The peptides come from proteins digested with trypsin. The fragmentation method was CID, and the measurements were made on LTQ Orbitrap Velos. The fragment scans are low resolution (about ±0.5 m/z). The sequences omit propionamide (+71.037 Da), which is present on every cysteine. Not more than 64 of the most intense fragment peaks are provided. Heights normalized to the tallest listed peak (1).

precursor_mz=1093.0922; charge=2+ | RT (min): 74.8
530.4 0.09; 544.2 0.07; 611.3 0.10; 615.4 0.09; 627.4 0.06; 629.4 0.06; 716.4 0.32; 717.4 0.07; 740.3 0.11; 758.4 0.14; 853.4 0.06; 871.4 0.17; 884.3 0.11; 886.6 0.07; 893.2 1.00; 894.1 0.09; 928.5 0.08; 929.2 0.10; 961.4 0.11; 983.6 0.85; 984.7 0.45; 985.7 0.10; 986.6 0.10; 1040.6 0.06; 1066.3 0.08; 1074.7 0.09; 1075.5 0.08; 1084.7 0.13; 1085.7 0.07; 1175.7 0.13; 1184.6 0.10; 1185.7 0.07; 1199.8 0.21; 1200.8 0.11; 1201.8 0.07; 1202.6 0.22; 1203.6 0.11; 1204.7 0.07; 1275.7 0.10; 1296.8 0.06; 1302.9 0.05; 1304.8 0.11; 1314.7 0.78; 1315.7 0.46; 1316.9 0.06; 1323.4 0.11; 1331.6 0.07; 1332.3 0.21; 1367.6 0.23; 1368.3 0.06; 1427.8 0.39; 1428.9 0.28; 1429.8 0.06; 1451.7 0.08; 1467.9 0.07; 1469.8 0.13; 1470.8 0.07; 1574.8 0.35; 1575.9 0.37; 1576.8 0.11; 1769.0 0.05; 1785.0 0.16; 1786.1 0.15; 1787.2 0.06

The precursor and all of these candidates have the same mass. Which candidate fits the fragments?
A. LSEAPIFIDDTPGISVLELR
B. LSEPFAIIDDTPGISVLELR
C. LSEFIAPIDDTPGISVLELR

Select A (LSEAPIFIDDTPGISVLELR). For the b and y ions, the match counts are 20 for A, 16 for B and 16 for C.

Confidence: almost certain, 99%
Fragment assignments: y4 at 530.4, y5 +V at 629.4, y6 +S at 716.4, y8 +GI at 886.6, y9 +P at 983.6, y10 +T at 1084.7, y11 +D at 1199.8, y12 +D at 1314.7, y13 +I at 1427.8, y14 +F at 1574.8, y16 +PI at 1785.0, y16++ at 893.2, y17++ +A at 928.5, b6 at 611.3, b7 +F at 758.4, b8 +I at 871.4, b9 +D at 986.6, b11 +DT at 1202.6, b14 +PGI at 1469.8, b17 +SVL at 1769.0, y12-H2O at 1296.8, b7-H2O at 740.3, b8-H2O at 853.4, b11-H2O at 1184.6, b14-H2O at 1451.7, y6 isotope at 717.4, y9 isotope at 984.7, y10 isotope at 1085.7, b11-H2O isotope at 1185.7, y11 isotope at 1200.8, b11 isotope at 1203.6, y12 isotope at 1315.7, y13 isotope at 1428.9, b14 isotope at 1470.8, y14 isotope at 1575.9, y16 isotope at 1786.1